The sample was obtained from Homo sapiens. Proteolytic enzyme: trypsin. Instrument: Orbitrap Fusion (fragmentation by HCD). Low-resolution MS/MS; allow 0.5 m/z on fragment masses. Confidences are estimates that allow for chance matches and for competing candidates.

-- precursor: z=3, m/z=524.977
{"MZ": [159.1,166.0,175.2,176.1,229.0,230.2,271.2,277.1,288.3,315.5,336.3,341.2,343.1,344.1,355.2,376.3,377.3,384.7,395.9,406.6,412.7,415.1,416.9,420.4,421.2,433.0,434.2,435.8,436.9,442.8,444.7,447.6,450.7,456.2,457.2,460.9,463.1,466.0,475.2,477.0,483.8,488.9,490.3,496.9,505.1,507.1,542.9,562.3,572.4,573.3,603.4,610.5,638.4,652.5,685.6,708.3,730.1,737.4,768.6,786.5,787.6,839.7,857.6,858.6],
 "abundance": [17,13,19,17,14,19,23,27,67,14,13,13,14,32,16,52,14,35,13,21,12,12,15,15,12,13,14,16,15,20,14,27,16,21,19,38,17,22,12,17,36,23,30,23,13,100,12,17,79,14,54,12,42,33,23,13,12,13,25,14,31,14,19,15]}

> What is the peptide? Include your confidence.
[TMT6plex]-NIDLTAIISDLR
Match confidence: secure, 99%

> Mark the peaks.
{"572.4": "b3", "288.3": "y2", "603.4": "y5", "787.6": "y7", "490.3": "y4", "685.6": "b4", "271.2": "y2-NH3", "857.6": "b6", "175.2": "y1", "477.0": "b7-H2O++", "573.3": "b3 isotope", "786.5": "b5"}

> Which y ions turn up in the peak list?
y1, y2, y4, y5 and y7.

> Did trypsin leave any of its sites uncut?
Zero missed sites.

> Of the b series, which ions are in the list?
b3, b4, b5 and b6.

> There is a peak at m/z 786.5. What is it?
The peak at m/z 786.5 comes from b5, that is, the first 5 residues (NIDLT), charge 1+.